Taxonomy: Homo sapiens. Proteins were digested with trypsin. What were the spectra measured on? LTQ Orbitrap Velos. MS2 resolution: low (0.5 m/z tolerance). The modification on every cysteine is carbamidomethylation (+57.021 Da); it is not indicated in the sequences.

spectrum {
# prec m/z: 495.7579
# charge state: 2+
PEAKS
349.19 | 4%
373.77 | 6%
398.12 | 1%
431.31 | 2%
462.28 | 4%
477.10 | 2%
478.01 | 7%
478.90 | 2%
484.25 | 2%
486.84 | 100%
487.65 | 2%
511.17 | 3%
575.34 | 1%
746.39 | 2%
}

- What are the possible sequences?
  1. EDGNILGHK[Label:13C(6)15N(2)] (99%)

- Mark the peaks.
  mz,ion
349.19,y3
373.77,y7^2
398.12,b4-18
431.31,y8^2
462.28,y4
486.84,prec-18^2
511.17,b5-18

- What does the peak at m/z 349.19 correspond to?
  m/z 349.19 is labelled y3, which refers to the last 3 residues (GHK), charge 1+.

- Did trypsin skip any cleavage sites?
  None were missed.